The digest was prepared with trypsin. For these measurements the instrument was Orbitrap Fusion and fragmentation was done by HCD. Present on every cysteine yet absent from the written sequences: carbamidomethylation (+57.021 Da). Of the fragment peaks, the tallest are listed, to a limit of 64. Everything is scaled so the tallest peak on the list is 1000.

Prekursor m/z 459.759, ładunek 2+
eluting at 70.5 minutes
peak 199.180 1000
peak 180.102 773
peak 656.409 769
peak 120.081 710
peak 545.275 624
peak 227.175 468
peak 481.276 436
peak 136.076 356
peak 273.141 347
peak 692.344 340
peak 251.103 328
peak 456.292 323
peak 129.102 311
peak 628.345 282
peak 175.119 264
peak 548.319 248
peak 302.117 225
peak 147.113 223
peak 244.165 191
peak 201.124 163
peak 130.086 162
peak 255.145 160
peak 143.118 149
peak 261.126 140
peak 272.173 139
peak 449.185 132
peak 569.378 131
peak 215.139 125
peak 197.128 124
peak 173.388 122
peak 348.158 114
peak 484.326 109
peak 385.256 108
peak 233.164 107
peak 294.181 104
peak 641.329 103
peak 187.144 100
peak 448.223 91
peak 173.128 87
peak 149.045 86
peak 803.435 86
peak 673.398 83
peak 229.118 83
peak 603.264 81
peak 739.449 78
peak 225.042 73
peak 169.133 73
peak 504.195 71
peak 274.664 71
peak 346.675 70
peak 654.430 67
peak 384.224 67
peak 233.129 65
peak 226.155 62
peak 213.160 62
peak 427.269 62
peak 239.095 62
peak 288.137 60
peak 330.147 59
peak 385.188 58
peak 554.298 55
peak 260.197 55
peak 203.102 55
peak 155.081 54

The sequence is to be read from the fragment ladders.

The precursor's neutral mass is 917.503 Da, given m/z 459.759 and charge 2+.

y ladder as read from the C-terminus, with water plus a proton (19.018) as the base:
y1 147.113: +128.095 = K
y2 244.165: +97.052 = P
y4 448.223: +204.058 = maybe G + M(+15.99); order not shown
y5 545.275: +97.052 = P
y6 692.344: +147.069 = F
From the final y ion to the full peptide (MH+): 226.17 = maybe L/I + L/I

Together the steps give {226.17}FP{204.058}PK, with each open stretch written as its mass.

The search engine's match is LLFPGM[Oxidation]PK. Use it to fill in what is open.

226.17: LL, 226.168 by calculation
204.058: GM[Oxidation], 204.057 by calculation
Whole peptide: calculated 917.504 Da, measured 917.503.

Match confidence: 0.90
Competing matches: LLFP[Oxidation]GMPK, 0.05
Fragment matches for the first candidate:
199.180,a2+
120.081,immonium F
545.275,y5+
227.175,b2+
481.276,y5-CH4SO+
273.141,y5++
692.344,y6+
129.102,y1-H2O+
628.345,y6-CH4SO+
302.117,internal PGM[Oxidation]
147.113,y1+
244.165,y2+
130.086,y1-NH3+
449.185,internal FPGM[Oxidation]
448.223,y4+
346.675,y6++
384.224,y4-CH4SO+
226.155,y2-H2O+